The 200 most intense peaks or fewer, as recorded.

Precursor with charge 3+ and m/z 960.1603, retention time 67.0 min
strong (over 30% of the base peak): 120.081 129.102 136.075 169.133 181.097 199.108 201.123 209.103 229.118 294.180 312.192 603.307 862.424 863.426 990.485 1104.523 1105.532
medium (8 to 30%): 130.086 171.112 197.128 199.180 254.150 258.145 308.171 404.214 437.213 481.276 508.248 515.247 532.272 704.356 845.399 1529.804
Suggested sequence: VEPVGLNYSMFIPTLLNQGTTAQQEK
Conf.: 90%
Precursor error: +0.3 ppm; Share of listed intensity explained: 85%; Backbone bonds with an ion: 8 of 25; Taxon: Mus musculus; Observed mass: 2877.459 Da
Peak labels: y3 (404.214) | y4 (532.272) | y5 (603.307) | y6 (704.356) | y8 (862.424) | y9 (990.485) | y10 (1104.523) | b2 (229.118) | y1-H2O (129.102) | y1-NH3 (130.086) | y2-H2O (258.145) | y4-NH3 (515.247) | y8-NH3 (845.399) | a2 (201.123) | PV-CO internal (169.133) | GL internal (171.112) | PT-H2O internal (181.097) | PV internal (197.128) | PT internal (199.108) | PVG internal (254.150) | IPT-H2O internal (294.180) | IPT internal (312.192) | PVGLN internal (481.276) | imm(F) (120.081) | imm(Y) (136.075) | y8 isotope (863.426) | y10 isotope (1105.532)

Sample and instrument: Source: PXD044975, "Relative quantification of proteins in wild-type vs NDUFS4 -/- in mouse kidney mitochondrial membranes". The sample was obtained from Mus musculus. Sample details: material: kidney mitochondrial membranes; genotype: wild type; health: healthy; time: age 4-5 weeks. The digest was prepared with trypsin. Precursors were fragmented using HCD; instrument: Q Exactive HF.